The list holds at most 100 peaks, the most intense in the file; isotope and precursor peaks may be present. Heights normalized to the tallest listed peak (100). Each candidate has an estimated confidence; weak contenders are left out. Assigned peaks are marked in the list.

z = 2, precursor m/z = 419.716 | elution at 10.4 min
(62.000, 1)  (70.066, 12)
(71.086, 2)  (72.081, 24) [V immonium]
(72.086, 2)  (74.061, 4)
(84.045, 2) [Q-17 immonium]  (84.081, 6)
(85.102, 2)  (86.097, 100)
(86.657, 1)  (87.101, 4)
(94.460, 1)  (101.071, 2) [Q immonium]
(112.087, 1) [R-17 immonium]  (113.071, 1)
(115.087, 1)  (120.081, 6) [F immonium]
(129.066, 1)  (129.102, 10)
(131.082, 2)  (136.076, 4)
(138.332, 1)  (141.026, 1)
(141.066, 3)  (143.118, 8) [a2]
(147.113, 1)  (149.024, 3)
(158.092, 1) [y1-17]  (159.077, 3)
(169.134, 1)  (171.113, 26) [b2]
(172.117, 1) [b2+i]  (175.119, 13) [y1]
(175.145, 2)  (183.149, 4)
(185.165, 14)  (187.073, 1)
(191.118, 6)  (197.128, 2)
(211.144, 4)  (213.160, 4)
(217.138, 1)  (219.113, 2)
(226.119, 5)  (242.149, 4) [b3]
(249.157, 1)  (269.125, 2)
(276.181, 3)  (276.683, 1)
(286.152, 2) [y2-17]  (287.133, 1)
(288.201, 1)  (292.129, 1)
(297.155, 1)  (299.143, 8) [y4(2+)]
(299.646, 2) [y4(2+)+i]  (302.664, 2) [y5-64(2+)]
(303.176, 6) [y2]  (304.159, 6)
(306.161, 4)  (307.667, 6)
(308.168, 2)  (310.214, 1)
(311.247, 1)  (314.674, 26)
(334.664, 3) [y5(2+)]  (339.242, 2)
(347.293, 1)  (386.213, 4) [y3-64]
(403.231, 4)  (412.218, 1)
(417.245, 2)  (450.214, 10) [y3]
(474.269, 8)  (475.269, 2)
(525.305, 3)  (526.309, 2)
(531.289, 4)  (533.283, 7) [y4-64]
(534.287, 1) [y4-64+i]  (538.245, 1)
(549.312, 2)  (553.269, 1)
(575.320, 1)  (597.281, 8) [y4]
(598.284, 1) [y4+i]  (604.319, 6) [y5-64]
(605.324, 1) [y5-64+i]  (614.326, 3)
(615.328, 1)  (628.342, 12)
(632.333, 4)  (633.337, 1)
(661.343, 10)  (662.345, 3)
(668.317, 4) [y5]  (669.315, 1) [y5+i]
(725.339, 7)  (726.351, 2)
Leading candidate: VAAFM(ox)QR
Probability correct: 95%
PTMs: oxidation on M5
Chemical formula: C36H59N11O10S
Calculated monoisotopic mass: 837.4167 Da
Matched intensity: 31%
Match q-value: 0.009
Neutral mass: 837.417 Da
Stretches of unproven order: V1-A2

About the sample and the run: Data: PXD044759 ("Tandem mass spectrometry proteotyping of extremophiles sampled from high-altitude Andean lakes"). Sample conditions: organism: unclassified Chromatiaceae bacterium; strain: isolate SS13; material: cells. Protein cleavage by trypsin. Measurements were performed with Q Exactive HF as the instrument.